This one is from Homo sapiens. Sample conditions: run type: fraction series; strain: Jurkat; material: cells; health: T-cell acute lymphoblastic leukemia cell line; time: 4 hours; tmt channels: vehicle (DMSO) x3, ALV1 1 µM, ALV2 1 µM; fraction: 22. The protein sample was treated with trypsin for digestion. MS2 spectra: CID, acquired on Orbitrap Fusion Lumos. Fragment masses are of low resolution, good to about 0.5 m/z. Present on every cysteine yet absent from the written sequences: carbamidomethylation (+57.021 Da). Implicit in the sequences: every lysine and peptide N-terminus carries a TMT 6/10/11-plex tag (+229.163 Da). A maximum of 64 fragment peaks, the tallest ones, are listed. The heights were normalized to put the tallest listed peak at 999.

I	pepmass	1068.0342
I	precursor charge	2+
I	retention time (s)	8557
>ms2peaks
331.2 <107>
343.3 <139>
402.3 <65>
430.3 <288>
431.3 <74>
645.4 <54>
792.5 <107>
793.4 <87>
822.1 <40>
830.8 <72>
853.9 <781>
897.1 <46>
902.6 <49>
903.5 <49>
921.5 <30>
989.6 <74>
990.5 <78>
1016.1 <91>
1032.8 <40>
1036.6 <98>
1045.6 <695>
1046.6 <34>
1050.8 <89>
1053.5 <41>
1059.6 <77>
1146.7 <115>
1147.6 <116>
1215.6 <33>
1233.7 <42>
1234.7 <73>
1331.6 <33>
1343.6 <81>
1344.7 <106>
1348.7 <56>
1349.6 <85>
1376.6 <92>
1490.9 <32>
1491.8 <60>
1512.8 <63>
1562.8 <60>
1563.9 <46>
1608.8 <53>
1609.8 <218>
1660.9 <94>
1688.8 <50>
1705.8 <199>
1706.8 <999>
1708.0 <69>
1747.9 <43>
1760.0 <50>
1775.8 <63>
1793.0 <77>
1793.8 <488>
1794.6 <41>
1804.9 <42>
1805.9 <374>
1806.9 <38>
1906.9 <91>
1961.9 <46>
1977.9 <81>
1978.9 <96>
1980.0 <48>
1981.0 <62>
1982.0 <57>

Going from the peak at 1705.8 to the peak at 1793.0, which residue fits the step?
Between the peaks lies a gap of 87.2, matching serine (S), for which the residue mass is 87.0.

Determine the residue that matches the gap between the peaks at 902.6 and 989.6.
The match is serine (S): gap 87.0, residue mass 87.0.

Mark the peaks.
y3 +VGR	331.2
y6 +AQD	645.4
y7 +F	792.5
y8 +E	921.5
y10 +PQ	1146.7
y11 +S	1233.7
y12 +S(fo)	1348.7
y14 +PY	1608.8
y15 +P	1705.8
y15^2	853.9
y16 +S	1793.0
y16^2	897.1
b1 +L	343.3
b2 +S	430.3
b6	902.6
b7 +S	989.6
b10 +PQE	1343.6
b11 +F	1490.9
b14 +AQD	1804.9
y8-H2O	903.5
y11-H2O	1215.6
y12-NH3	1331.6
y15-NH3	1688.8
y16-NH3	1775.8
a2	402.3
b2 isotope	431.3

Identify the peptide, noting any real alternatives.
LSPPYS(fo)SPQEFAQDVGR
Confidence: good